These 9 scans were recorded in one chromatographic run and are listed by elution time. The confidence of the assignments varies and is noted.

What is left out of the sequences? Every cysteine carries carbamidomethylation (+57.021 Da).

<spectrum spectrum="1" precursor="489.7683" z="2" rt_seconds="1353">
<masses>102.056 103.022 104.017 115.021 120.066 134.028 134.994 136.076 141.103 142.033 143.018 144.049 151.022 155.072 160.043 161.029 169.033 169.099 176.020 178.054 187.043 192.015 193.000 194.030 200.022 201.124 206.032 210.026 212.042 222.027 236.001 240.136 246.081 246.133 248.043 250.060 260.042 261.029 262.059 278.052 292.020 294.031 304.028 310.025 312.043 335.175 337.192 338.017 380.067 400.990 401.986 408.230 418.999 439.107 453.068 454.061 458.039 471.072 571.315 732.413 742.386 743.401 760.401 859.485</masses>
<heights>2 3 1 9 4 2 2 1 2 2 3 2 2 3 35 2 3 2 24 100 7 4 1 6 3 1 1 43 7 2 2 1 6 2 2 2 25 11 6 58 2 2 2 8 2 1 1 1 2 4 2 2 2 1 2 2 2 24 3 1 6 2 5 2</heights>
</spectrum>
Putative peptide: APAPAPPGTVT
Match confidence: leaning
Identified fragments: y1-H2O = 102.056, y1 = 120.066, a2 = 141.103, b2 = 169.099, y2-H2O = 201.124, b3 = 240.136, b4 = 337.192, b5 = 408.230, y6 = 571.315, a9 = 732.413, b9-H2O = 742.386, b9 = 760.401, b10 = 859.485

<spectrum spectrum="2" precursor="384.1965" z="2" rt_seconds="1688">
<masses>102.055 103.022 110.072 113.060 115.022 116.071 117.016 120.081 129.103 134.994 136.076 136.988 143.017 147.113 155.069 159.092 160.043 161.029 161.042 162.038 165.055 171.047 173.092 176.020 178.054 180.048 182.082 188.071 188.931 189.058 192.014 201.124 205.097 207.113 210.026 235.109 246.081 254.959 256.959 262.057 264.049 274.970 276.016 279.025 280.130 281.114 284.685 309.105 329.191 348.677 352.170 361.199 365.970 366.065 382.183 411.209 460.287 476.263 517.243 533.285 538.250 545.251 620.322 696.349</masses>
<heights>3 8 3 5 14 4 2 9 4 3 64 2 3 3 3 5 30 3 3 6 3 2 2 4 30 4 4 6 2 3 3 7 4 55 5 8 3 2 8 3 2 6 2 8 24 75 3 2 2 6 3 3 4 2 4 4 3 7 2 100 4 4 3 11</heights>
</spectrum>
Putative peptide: AYGFRGP
Match confidence: confident
Elemental formula: C36H50N10O9
Bond coverage: 6 of 6
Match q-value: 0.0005
Identified fragments: y1 = 116.071, imm. F = 120.081, imm. Y = 136.076, y2 = 173.092, internal-GF = 205.097, a2 = 207.113, b2 = 235.109, y3 = 329.191, y6^2+ = 348.677, internal-GFR = 361.199, y4 = 476.263, y5 = 533.285, y6 = 696.349

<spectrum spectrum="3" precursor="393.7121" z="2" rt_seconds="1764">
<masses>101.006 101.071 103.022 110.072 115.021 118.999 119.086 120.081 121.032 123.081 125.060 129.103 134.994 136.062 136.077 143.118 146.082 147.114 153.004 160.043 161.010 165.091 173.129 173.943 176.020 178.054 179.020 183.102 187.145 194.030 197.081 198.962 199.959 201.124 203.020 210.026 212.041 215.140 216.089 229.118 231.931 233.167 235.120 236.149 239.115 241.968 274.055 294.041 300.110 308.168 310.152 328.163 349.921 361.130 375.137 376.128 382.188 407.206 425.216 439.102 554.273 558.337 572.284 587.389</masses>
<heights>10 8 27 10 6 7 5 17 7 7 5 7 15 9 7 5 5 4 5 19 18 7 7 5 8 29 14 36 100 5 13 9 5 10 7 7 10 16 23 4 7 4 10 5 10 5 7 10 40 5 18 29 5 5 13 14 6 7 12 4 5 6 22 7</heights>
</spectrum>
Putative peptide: TIFPHTA
Match confidence: fairly confident
Elemental formula: C37H55N9O10
Bond coverage: 3 of 6
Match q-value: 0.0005
Identified fragments: imm. H = 110.072, imm. F = 120.081, a2 = 187.145, b2 = 215.140, y3-H2O = 310.152, y3 = 328.163, internal-FPH = 382.188, y4-H2O = 407.206, y4 = 425.216, y5-H2O = 554.273, y5 = 572.284

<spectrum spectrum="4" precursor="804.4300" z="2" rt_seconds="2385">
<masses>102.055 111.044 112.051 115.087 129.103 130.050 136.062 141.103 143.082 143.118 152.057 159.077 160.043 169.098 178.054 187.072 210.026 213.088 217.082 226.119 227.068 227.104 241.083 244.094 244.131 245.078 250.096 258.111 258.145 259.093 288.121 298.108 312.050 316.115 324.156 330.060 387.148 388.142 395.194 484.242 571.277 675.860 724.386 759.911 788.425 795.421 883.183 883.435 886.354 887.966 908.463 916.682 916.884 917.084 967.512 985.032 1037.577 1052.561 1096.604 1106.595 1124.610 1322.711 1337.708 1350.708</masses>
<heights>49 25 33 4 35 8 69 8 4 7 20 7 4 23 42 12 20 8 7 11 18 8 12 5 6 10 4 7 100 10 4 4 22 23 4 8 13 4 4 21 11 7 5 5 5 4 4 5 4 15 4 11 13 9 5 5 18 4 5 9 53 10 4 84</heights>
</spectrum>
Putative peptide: AAAGPLARDTLSPEPAA
Match confidence: fairly confident
Elemental formula: C69H114N20O24
Bond coverage: 7 of 16
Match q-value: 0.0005
Identified fragments: imm. E = 102.055, a2 = 115.087, b2 = 143.082, internal-AGP = 226.119, y3 = 258.145, internal-PEP = 324.156, internal-PEPA = 395.194, y5 = 484.242, y6 = 571.277, b14^2+ = 675.860, b15^2+ = 724.386, b16^2+ = 759.911, precursor-H2O^2+ = 795.421, b11 = 1037.577, b12-H2O = 1106.595, b12 = 1124.610, a14 = 1322.711, y13 = 1337.708, b14 = 1350.708

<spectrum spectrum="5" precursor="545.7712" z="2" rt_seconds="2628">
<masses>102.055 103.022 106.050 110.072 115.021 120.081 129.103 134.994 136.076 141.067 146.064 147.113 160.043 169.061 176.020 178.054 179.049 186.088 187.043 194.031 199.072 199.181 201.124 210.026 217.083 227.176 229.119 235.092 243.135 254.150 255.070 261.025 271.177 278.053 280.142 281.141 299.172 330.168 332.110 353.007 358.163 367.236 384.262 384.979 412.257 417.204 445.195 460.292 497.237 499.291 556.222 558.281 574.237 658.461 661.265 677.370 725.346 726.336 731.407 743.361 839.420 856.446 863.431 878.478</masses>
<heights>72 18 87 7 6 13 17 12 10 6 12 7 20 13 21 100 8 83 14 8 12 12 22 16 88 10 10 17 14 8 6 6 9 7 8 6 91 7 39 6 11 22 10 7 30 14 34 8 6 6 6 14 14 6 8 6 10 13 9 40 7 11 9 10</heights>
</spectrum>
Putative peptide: ANLISEDIES
Match confidence: confident
Elemental formula: C45H75N11O20
Bond coverage: 7 of 9
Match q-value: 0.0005
Identified fragments: imm. E = 102.055, y1 = 106.050, b2-NH3 = 169.061, b2 = 186.088, internal-LI-CO = 199.181, internal-IS = 201.124, y2-H2O = 217.083, internal-LI = 227.176, internal-DI = 229.119, y2 = 235.092, internal-IE = 243.135, a3 = 271.177, b3 = 299.172, y3-H2O = 330.168, internal-SED = 332.110, internal-EDI = 358.163, a4 = 384.262, b4 = 412.257, y4-H2O = 445.195, b5 = 499.291, y5-H2O = 574.237, y6-H2O = 661.265, b7-H2O = 725.346, b7-NH3 = 726.336, b7 = 743.361, b8-NH3 = 839.420, b8 = 856.446

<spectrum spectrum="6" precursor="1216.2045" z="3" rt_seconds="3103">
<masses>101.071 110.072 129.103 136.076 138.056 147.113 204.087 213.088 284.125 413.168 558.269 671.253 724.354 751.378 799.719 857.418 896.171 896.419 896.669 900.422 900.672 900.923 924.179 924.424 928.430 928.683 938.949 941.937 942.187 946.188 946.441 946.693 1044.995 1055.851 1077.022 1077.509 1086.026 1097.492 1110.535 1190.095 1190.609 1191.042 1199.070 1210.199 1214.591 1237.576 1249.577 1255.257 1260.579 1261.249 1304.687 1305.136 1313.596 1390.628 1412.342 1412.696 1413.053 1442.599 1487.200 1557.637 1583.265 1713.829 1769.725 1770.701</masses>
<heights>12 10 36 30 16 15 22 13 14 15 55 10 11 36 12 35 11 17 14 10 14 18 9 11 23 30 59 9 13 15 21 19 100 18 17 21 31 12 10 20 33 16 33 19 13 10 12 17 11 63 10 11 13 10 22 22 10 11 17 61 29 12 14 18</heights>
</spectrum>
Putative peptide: unassigned

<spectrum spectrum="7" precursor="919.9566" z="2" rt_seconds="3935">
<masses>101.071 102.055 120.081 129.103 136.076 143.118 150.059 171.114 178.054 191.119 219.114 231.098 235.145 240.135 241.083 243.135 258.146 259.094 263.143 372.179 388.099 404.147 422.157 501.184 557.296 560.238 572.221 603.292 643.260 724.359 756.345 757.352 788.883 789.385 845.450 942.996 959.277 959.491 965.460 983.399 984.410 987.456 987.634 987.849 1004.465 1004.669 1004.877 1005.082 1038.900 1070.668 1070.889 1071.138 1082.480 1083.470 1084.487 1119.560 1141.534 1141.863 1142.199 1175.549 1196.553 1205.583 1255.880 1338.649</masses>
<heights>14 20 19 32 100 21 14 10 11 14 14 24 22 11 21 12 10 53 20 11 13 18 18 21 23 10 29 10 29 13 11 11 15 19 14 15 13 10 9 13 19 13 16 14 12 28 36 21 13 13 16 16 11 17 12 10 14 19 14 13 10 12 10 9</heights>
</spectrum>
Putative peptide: AFLEKQQSGSELEELM
Match confidence: leaning
Identified fragments: imm. Q = 101.071, imm. E = 102.055, imm. F = 120.081, y1 = 150.059, a2 = 191.119, b2 = 219.114, y2 = 263.143, b11^2+ = 603.292, b13^2+ = 724.359, b14^2+ = 788.883, b14^2+ isotope = 789.385, b7 = 845.450, b11 = 1205.583

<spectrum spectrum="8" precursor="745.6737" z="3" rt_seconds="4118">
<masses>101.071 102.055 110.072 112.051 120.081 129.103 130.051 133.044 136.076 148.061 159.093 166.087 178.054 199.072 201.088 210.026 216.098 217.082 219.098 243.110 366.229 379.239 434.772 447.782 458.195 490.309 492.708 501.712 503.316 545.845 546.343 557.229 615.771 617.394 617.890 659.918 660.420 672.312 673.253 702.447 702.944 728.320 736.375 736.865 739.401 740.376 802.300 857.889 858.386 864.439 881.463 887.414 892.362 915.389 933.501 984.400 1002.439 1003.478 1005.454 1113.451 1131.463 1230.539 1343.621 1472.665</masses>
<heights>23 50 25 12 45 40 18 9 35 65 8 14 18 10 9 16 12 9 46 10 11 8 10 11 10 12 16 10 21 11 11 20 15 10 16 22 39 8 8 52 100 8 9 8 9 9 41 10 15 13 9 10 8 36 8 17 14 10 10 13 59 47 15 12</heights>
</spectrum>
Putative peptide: HSGFEDELSEVLENQSSQAE
Match confidence: fairly confident
Elemental formula: C92H139N25O40
Bond coverage: 11 of 19
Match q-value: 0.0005
Identified fragments: imm. Q = 101.071, imm. E = 102.055, imm. H = 110.072, imm. F = 120.081, y1-H2O = 130.051, y1 = 148.061, internal-SE-H2O = 199.072, y2-H2O = 201.088, internal-QS = 216.098, internal-SE = 217.082, y2 = 219.098, internal-NQ = 243.110, b8^2+ = 458.195, b9-H2O^2+ = 492.708, b9^2+ = 501.712, b10-H2O^2+ = 557.229, b11^2+ = 615.771, b12^2+ = 672.312, b6 = 673.253, b7 = 802.300, b15^2+ = 857.889, b15^2+ isotope = 858.386, y8 = 892.362, b8 = 915.389, b9-H2O = 984.400, y9 = 1005.454, b10-H2O = 1113.451, b10 = 1131.463, b11 = 1230.539, b12 = 1343.621, b13 = 1472.665

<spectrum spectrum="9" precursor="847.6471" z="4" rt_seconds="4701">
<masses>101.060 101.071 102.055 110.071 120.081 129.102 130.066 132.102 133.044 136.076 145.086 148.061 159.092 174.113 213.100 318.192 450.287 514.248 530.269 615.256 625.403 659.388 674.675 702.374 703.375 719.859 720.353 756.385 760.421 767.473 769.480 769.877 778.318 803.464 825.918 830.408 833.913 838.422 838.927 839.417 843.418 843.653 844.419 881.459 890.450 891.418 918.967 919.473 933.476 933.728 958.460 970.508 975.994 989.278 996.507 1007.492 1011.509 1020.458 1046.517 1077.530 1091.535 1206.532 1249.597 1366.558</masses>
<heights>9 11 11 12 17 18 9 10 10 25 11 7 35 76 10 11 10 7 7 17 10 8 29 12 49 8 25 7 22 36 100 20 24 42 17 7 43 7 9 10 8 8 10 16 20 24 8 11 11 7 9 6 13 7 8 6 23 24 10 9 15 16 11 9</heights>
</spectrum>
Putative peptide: MRECISIHVGQAGVQIGNACWELYCLEHG
Match confidence: confident
Elemental formula: C144H223N43O44S4
Bond coverage: 15 of 28
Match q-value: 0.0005
Identified fragments: imm. Q = 101.071, imm. E = 102.055, imm. H = 110.071, imm. C(cam) = 133.044, imm. Y = 136.076, imm. W = 159.092, y2 = 213.100, b8^2+ = 514.248, y5 = 615.256, b19^3+ = 674.675, b13^2+ = 720.353, b14^2+ = 769.877, y6 = 778.318, b15^2+ = 833.913, b16-H2O^2+ = 881.459, b16^2+ = 890.450, y7 = 891.418, b17^2+ = 918.967, b17^2+ isotope = 919.473, b18^2+ = 975.994, b19^2+ = 1011.509, y8 = 1020.458, b20^2+ = 1091.535, y9 = 1206.532, y22^2+ = 1249.597, y10 = 1366.558

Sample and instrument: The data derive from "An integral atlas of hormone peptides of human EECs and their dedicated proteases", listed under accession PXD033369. Sample source (organism): Homo sapiens. Sample details: genotype: PCSK2 knockout. The protease here was trypsin. The instrument used was Orbitrap Exploris 480.